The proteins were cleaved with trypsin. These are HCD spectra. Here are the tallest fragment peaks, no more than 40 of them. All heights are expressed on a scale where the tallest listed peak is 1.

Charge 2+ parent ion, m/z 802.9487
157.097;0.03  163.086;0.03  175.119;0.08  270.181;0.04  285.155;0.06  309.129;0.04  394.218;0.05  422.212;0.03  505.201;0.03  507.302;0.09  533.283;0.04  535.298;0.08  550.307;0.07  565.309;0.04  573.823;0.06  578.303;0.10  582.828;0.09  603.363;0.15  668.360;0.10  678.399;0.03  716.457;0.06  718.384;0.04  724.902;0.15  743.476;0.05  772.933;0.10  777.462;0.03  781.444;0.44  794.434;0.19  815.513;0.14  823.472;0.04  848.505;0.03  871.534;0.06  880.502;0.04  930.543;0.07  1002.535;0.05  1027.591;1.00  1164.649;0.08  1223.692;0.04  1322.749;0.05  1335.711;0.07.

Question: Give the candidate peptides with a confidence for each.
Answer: [Carbamyl]-LIGNHPDVLPFALR
Confidence: confident, 99%

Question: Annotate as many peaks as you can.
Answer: 157.097: b1, 175.119: y1, 270.181: b2, 285.155: internal-IGN, 309.129: internal-GNH, 422.212: internal-IGNH, 550.307: a5, 573.823: y10-H2O²⁺, 578.303: b5, 582.828: y10²⁺, 603.363: y5, 668.360: y12²⁺, 724.902: y13²⁺, 794.434: p-NH3²⁺, 815.513: y7, 930.543: y8, 1002.535: b9, 1027.591: y9, 1164.649: y10, 1335.711: y12

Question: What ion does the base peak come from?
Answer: The peak at m/z 1027.591 is the ion y9, which here means the last 9 residues (PDVLPFALR), charge 1+.

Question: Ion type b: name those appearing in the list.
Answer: b1, b2, b5 and b9.